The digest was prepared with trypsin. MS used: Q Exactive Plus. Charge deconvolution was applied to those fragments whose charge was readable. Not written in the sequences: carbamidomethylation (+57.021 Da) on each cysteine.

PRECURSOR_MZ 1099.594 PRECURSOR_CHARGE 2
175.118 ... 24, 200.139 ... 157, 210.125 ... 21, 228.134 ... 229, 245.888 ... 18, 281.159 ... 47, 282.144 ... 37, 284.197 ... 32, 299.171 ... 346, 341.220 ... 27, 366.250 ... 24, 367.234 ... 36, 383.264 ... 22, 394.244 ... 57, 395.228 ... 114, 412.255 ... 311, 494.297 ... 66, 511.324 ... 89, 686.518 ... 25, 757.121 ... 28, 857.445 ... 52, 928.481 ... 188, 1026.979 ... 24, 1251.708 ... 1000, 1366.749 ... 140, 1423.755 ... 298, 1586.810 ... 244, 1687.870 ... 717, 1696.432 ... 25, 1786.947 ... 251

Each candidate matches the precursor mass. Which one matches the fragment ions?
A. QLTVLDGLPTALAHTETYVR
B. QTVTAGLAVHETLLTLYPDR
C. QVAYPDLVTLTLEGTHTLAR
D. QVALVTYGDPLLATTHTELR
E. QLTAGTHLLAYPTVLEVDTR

Choice D (QVALVTYGDPLLATTHTELR). b and y ions matched to peaks: 1 for A, 1 for B, 3 for C, 13 for D and 1 for E.

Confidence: 99%
Ion assignments: 175.118 (y1), 857.445 (y7), 928.481 (y8), 1251.708 (y11), 1366.749 (y12), 1423.755 (y13), 1586.810 (y14), 1687.870 (y15), 1786.947 (y16), 228.134 (b2), 299.171 (b3), 412.255 (b4), 511.324 (b5), 210.125 (b2-H2O), 281.159 (b3-H2O), 282.144 (b3-NH3), 394.244 (b4-H2O), 395.228 (b4-NH3), 494.297 (b5-NH3), 200.139 (a2), 284.197 (int. VAL), 383.264 (int. VALV)